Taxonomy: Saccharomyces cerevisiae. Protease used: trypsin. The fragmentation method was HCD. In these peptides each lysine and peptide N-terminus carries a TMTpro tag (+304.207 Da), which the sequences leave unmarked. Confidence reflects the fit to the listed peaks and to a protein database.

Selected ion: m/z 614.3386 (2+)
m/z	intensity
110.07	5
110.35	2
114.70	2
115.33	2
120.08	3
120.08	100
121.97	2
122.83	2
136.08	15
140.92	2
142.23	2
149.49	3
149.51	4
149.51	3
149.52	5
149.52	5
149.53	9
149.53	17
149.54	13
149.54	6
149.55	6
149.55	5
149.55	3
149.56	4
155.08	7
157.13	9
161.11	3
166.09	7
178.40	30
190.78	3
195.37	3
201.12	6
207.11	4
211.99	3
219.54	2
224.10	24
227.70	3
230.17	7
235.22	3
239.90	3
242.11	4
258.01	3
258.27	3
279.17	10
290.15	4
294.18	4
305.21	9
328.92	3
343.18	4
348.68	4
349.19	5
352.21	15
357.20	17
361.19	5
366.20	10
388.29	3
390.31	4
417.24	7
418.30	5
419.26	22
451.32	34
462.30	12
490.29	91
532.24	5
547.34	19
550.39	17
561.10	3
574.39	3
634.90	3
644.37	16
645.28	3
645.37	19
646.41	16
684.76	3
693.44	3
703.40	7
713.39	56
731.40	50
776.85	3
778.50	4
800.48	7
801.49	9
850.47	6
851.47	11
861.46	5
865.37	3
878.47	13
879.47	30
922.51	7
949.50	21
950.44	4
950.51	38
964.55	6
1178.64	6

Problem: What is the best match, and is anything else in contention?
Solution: NAPGSFALF
Confidence: 99%

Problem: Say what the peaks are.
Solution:
| m/z | ion |
|---|---|
| 166.09 | y1+ |
| 279.17 | y2+ |
| 419.26 | b1+ |
| 490.29 | b2+ |
| 644.37 | b4+ |
| 731.40 | b5+ |
| 878.47 | b6+ |
| 949.50 | b7+ |
| 713.39 | b5-H2O+ |
| 462.30 | a2+ |
| 703.40 | a5+ |
| 850.47 | a6+ |
| 155.08 | int PG |
| 224.10 | int PGS-H2O |
| 242.11 | int PGS |
| 120.08 | imm F |
| 305.21 | tag ion |

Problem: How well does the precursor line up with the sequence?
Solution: The error is +0.5 ppm, given a calculated m/z of 614.3383.

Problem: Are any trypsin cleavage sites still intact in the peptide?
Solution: It has none.